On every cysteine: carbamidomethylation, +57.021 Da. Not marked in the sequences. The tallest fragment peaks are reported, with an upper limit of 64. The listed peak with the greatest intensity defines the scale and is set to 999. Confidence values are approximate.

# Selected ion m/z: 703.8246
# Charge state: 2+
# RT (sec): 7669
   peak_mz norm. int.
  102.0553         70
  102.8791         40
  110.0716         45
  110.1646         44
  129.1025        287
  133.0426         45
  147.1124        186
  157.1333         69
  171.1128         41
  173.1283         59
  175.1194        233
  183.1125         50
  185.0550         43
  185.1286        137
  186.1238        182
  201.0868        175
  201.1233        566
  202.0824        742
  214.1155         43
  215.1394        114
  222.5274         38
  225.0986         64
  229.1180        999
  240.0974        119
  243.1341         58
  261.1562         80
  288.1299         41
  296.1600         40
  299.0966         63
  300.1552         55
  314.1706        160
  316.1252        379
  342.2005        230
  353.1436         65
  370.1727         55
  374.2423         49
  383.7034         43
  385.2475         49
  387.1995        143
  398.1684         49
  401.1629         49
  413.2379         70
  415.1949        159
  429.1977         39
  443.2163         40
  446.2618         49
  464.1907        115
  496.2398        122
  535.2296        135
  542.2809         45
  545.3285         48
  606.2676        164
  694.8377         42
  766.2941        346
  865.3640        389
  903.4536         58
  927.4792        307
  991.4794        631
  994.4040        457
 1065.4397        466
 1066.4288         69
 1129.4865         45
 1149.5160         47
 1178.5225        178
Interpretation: VELAEVCAACER
Confidence in the match: very strong
PTMs: only the fixed ones; Elemental formula: C56H95N17O21S2; Precursor mass error: +1.2 ppm; Intensity explained: 53%; Neutral mass: 1405.635 Da
Annotated peaks:
229.1180 → b2
201.1233 → a2
1065.4397 → y9
994.4040 → y8
865.3640 → y7
766.2941 → y6
175.1194 → y1
342.2005 → b3
1178.5225 → y10
201.0868 → int(AE)
606.2676 → y5
314.1706 → int(ELA)
185.1286 → int(LA)
535.2296 → y4
464.1907 → y3
215.1394 → int(EL-CO)
102.0553 → immonium E
413.2379 → b4
157.1333 → int(LA-CO)
243.1341 → int(EL)
300.1552 → int(AEV)
133.0426 → immonium C(cam)
542.2809 → b5
296.1600 → int(ELA-H2O)

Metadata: Sample source (organism): Trichoplax sp. H2. Sample conditions: material: whole animals. Protease for the digest: trypsin. Fragmentation by HCD; spectra measured on Q Exactive.